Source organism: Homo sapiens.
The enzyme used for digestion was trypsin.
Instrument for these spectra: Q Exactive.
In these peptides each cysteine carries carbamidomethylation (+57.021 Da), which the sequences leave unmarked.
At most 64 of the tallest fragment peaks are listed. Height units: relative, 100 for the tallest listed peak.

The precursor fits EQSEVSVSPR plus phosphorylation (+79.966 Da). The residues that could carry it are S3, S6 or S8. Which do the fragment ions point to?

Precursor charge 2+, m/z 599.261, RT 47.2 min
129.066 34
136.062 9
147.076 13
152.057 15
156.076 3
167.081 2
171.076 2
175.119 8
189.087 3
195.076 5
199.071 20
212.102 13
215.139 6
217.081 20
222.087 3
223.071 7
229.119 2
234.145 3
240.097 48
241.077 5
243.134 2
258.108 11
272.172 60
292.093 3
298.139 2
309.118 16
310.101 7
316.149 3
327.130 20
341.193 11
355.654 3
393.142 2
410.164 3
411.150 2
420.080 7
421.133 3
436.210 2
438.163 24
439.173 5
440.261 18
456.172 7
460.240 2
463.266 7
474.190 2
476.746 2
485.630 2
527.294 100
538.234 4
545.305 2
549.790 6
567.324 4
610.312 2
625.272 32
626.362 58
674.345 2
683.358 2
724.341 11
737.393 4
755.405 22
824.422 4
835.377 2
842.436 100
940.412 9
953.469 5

The modification is placed on S8, which gives EQSEVSVS(ph)PR. For y3 at 439.173 and y4 at 538.234, S8 gives a match and placement on S6 gives none. The site that agrees with y3 at 439.173, y5 at 625.272 and y6 at 724.341 is S8 and not S3.

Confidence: very high, 99%
Fragment assignments: 175.119 -> y1 | 189.087 -> SE-28 internal | 199.071 -> SE-18 internal | 217.081 -> SE internal | 229.119 -> EV internal | 240.097 -> b2-18 | 258.108 -> b2 | 272.172 -> y2 | 298.139 -> SEV-18 internal | 316.149 -> SEV internal | 327.130 -> b3-18 | 341.193 -> y3-98 | 439.173 -> y3 | 440.261 -> y4-98 | 456.172 -> b4-18 | 474.190 -> b4 | 527.294 -> y5-98 | 538.234 -> y4 | 625.272 -> y5 | 626.362 -> y6-98 | 724.341 -> y6 | 755.405 -> y7-98 | 835.377 -> y7-18 | 842.436 -> y8-98 | 940.412 -> y8